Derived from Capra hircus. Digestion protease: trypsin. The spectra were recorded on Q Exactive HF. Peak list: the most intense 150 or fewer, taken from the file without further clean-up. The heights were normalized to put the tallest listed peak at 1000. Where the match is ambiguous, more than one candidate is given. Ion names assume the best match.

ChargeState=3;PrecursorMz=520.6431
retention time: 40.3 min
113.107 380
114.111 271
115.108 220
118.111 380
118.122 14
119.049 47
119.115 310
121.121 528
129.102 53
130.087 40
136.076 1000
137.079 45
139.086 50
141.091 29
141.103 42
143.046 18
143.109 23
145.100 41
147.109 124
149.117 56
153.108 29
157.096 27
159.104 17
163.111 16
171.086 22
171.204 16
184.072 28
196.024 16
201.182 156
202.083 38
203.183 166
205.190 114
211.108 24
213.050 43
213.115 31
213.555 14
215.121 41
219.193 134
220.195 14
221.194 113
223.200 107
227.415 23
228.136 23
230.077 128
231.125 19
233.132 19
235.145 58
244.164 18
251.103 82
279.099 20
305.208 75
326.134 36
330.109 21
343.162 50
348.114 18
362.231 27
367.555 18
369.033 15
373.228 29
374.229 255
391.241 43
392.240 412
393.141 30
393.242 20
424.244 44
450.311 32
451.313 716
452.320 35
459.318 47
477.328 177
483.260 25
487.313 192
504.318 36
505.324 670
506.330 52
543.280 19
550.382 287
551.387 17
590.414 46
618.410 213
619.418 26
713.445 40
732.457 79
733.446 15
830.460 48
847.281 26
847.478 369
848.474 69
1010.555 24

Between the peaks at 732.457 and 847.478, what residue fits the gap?
The spacing comes out at 115.021. That corresponds to aspartate (D), residue mass 115.027.

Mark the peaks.
136.076 Imm-Y; 451.313 y(1); 505.324 b(2); 121.121 tag reporter; 392.240 b(1); 113.107 tag reporter; 118.111 tag reporter; 847.478 b(5); 119.115 tag reporter; 550.382 y(2); 114.111 tag reporter; 115.108 tag reporter; 618.410 b(3); 487.313 b(2)-H2O; 477.328 a(2); 230.077 internal-ND; 732.457 b(4); 305.208 intact tag; 506.330 b(2) 13C; 343.162 internal-IND; 830.460 b(5)-NH3; 590.414 a(3); 137.079 Imm-Y 13C; 713.445 y(3); 452.320 y(1) 13C; 393.141 internal-NDY; 619.418 b(3) 13C; 393.242 b(1) 13C; 551.387 y(2) 13C; 118.122 tag reporter

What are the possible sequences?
{"(itraq8)-SLINDYVK(itraq8)": 0.99}

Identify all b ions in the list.
b1, b2, b3, b4 and b5.

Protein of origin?
Serpin domain-containing protein (LOC102174166, A0A452EWZ3), residues 240 to 247; number of other genes with the same peptide: 5.